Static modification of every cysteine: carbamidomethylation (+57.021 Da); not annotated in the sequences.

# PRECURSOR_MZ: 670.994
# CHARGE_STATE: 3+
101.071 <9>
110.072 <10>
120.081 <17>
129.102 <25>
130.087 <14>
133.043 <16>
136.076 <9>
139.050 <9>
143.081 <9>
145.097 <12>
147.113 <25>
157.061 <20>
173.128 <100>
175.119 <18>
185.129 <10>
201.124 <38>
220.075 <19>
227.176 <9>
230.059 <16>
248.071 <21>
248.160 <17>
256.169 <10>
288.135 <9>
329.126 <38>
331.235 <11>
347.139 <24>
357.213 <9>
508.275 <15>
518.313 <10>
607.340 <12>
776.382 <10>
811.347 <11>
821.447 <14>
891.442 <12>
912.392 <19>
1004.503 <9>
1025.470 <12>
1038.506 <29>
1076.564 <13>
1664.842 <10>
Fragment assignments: 147.113 = y1+, 248.160 = y2+, 891.442 = y7+, 1038.506 = y8+, 776.382 = y14++, 1664.842 = y15+, 248.071 = b2+, 347.139 = b3+, 129.102 = y1-H2O+, 130.087 = y1-NH3+, 230.059 = b2-H2O+, 329.126 = b3-H2O+, 133.043 = a1+, 220.075 = a2+, 120.081 = F immonium
Suggested sequence: CSVLAAANSVFGRWDETK
Estimated confidence: strong, 90%
Chemical formula: C87H135N25O28S | Calculated monoisotopic mass: 2009.9629 Da | Matched intensity: 42% | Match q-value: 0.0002 | Observed mass: 2009.960 Da

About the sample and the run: The sample was obtained from Rattus norvegicus. Conditions of this sample: material: primary hippocampal neurons, immunoprecipitate; time: 10 days in vitro. Enzyme used for proteolysis: trypsin. Spectrometer: Q Exactive HF-X. Peaks come from MaxQuant's processed lists, in which most multiply charged fragments are given as 1+.